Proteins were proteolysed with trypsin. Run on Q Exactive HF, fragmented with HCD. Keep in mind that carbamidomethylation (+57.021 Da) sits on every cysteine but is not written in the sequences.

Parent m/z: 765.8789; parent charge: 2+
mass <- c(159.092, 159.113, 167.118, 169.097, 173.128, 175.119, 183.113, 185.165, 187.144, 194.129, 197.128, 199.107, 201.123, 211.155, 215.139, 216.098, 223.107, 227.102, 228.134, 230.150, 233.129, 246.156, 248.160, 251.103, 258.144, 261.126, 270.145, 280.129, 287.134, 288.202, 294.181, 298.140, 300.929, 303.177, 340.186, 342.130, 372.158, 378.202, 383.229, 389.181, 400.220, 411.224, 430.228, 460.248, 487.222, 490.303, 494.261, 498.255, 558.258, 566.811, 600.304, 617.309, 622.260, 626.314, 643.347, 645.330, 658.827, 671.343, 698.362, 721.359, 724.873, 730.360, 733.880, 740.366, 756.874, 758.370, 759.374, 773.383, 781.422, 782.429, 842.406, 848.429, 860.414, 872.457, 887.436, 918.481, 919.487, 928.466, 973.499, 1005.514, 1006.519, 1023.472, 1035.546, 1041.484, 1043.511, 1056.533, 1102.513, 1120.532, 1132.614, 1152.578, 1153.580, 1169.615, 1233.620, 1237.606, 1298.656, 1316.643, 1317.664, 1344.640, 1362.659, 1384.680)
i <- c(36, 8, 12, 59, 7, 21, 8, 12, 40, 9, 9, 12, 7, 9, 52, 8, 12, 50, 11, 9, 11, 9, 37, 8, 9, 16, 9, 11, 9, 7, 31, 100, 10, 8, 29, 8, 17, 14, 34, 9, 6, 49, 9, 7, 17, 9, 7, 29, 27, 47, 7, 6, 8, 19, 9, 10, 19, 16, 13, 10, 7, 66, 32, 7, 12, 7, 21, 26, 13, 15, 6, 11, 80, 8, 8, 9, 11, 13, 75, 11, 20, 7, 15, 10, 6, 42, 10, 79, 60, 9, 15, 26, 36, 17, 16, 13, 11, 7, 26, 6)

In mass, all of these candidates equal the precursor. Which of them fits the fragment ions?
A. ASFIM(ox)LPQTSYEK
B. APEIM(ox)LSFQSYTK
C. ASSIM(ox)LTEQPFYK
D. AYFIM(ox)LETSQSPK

It's B: APEIM(ox)LSFQSYTK. The counts of b and y ions that match are 2 for A, 17 for B, 1 for C and 1 for D.

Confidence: firm
Identified fragments: 169.097 (b2) | 173.128 (internal LS-CO) | 183.113 (internal LS-H2O) | 199.107 (internal PE-CO) | 201.123 (internal LS) | 216.098 (internal QS) | 223.107 (internal SY-CO) | 227.102 (internal PE) | 230.150 (y2-H2O) | 248.160 (y2) | 251.103 (internal SY) | 261.126 (internal IM(ox)) | 270.145 (a3) | 280.129 (b3-H2O) | 298.140 (b3) | 340.186 (internal PEI) | 383.229 (a4) | 411.224 (b4) | 487.222 (internal PEIM(ox)) | 494.261 (b5-CH4SO) | 498.255 (y4) | 558.258 (b5) | 600.304 (internal PEIM(ox)L) | 617.309 (y10(2+)) | 626.314 (y5) | 643.347 (a6) | 671.343 (b6) | 698.362 (y12-CH4SO(2+)) | 721.359 (y12-H2O(2+)) | 730.360 (y12(2+)) | 733.880 (precursor-CH4SO(2+)) | 740.366 (b7-H2O) | 756.874 (precursor-H2O(2+)) | 758.370 (b7) | 773.383 (y6) | 842.406 (y7-H2O) | 860.414 (y7) | 887.436 (b8-H2O) | 973.499 (y8) | 1056.533 (y9-CH4SO) | 1102.513 (b10-H2O) | 1120.532 (b10) | 1169.615 (y10-CH4SO) | 1233.620 (y10) | 1298.656 (y11-CH4SO) | 1344.640 (y11-H2O) | 1362.659 (y11)